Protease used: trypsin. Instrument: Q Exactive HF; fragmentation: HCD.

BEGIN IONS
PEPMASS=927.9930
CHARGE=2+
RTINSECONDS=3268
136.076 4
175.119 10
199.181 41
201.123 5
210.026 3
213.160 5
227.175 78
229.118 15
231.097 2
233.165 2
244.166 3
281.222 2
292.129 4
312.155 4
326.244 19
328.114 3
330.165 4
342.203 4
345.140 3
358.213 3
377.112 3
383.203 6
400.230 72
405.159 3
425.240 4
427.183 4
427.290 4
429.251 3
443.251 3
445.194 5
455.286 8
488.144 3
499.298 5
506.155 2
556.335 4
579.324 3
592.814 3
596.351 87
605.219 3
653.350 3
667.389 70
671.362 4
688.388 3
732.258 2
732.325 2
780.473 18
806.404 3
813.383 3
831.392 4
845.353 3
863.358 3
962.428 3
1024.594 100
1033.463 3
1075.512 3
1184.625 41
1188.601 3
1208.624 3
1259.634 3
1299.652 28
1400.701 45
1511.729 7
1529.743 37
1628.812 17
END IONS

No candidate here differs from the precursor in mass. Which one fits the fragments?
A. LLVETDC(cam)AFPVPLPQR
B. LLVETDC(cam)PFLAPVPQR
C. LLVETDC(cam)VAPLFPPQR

Option B. Matched b and y fragment ions: 15 for A, 22 for B and 15 for C.

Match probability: 99%
Peak assignments: 1024.59 y9, 596.35 y5, 227.18 b2, 400.23 y3, 667.39 y6, 1400.70 y12, 1184.63 y10, 199.18 a2, 1529.74 y13, 1299.65 y11, 326.24 b3, 780.47 y7, 1628.81 y14, 229.12 internal VE, 175.12 y1, 455.29 b4, 1511.73 y13-H2O, 383.20 y3-NH3, 201.12 internal VE-CO, 445.19 internal VETD, 499.30 y4, 213.16 internal LV, 330.17 internal VET, 427.29 a4, 671.36 b6, 312.16 internal VET-H2O, 831.39 b7, 342.20 internal LVE, 556.34 b5, 1259.63 b11, 358.21 internal PFL, 653.35 b6-H2O, 1075.51 b9, 592.81 y10^2, 579.32 y5-NH3, 377.11 internal TDC(cam), 1188.60 b10, 429.25 internal PFLA, 443.25 internal LVET, 405.16 internal C(cam)PF, 813.38 b7-H2O, 506.16 internal ETDC(cam), 231.10 internal ET